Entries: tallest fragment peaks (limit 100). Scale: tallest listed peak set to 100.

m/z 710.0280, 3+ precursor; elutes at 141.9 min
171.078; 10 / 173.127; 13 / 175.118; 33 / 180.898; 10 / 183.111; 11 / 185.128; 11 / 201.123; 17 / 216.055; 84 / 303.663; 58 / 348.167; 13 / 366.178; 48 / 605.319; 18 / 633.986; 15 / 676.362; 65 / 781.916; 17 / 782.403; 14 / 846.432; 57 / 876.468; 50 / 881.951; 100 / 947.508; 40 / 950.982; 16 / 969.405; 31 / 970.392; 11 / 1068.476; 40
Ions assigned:
  175.118 y1
  605.319 y5
  676.362 y6
  876.468 y8
  947.508 y9
  846.432 y15 2+
  881.951 y16 2+
  633.986 y17 3+
  366.178 b3
  969.405 b8
  1068.476 b9
  348.167 b3-H2O
  201.123 a2
  185.128 int. LA
Putative IDs:
- DLHAEYFAVLASIATSIER plus a sodium ion in place of a proton (+21.982 Da), site not determined	0.90
Neutral mass: 2127.062 Da

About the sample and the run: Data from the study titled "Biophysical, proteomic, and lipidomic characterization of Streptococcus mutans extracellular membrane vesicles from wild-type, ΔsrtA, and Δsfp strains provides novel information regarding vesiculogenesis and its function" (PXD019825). Organism(s): Streptococcus mutans serotype C. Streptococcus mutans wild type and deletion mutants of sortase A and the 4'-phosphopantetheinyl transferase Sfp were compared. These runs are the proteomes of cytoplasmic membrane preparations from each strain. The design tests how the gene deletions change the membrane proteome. Conditions of this sample: material: cytoplasmic membrane; medium: Terleckyj defined medium; genotype: wild type. Enzyme: trypsin. Measurements were performed with Q Exactive HF as the instrument.